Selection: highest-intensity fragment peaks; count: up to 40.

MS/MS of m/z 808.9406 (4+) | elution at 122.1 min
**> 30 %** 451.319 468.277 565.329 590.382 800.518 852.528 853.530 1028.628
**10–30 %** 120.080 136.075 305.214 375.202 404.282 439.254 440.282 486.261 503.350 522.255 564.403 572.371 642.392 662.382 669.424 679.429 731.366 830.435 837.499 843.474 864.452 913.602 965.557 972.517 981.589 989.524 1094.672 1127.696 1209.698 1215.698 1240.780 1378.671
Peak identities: 120.080 (immonium F), 136.075 (immonium Y), 305.214 (cleaved tag), 404.282 (b1), 439.254 (int. PIID), 451.319 (y1), 503.350 (b2), 564.403 (y2), 572.371 (b3-H2O), 590.382 (b3), 669.424 (b4-H2O), 679.429 (y3), 800.518 (b5), 837.499 (y5), 913.602 (b6), 965.557 (y7), 1028.628 (b7), 1127.696 (b8), 1240.780 (b9)
Match: [TMTpro]-VVSPIIDVINM[Oxidation]DNFQYVGASADLK[TMTpro]
Match probability: 99%
Lower-ranked matches: nothing close
Chemical formula: C133[13C]14H236N30[15N]4O44S | Precursor error: -0.4 ppm | Source protein: Polypeptide N-acetylgalactosaminyltransferase 2 (Galnt2, Q6PB93) | Protein's organism: Mus musculus
Looks chimeric with: [TMTpro]-YPPPTELLDLQPLPVSALR, charge 3, m/z 808.47; its peaks: 565.329 (b2), 642.392 (y6), 662.382 (b3), 852.528 (y8), 989.524 (b6), 1215.698 (b8)

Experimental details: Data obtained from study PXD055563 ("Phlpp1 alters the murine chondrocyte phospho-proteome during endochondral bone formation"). Biological source: Mus musculus. The sample: material: chondrocytes; extract: total protein (unenriched); fraction: 10. Proteins were digested with trypsin. Recorded on Orbitrap Fusion Lumos.